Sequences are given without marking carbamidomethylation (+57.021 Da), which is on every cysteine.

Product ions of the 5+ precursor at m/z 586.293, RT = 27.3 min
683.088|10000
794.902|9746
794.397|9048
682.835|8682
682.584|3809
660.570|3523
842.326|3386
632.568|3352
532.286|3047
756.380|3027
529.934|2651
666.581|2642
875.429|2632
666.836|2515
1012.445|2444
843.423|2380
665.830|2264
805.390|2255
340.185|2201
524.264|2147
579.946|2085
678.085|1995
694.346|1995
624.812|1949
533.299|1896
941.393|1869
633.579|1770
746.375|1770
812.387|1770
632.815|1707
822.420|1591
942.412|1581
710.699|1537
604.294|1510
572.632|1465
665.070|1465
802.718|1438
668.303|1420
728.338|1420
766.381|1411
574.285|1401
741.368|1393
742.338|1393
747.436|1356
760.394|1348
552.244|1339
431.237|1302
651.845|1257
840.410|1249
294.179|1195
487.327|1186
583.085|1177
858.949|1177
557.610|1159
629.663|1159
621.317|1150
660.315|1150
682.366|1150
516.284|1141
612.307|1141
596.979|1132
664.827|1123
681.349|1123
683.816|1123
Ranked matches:
#1 SLAELM[Oxidation]HEDVAKPEITGSKDDLTHFK (99%)
Modifications: oxidation on M6; Molecular formula: C127H203N33O44S; Cleavages seen: 13 of 25; Neutral mass: 2926.429 Da; Order taken from the database: S1-L5, E8-A11, P13-E14, G17-K19, D21-L22, F25-K26
Labelled peaks: y(2) (294.18), internal PEI (340.19), y(3) (431.24), y(14)(3+) (529.93), y(4) (532.29), y(15)(3+) (572.63), y(10)(2+) (574.29), y(11)(2+) (624.81), y(12)(2+) (681.35), y(19)(3+) (710.70), y(20)(3+) (756.38), y(6) (760.39), y(14)(2+) (794.40), y(14)(2+) iso1 (794.90), y(21)(3+) (805.39), b(15)(2+) (840.41), y(7) (875.43)

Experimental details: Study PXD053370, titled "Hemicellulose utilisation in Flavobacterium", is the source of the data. Origin (species): Flavobacterium sp. F52. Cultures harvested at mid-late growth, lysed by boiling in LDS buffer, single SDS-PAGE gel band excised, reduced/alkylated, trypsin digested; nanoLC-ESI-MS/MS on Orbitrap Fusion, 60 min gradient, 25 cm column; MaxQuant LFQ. Proteins were proteolysed with trypsin. Source instrument: Orbitrap Fusion.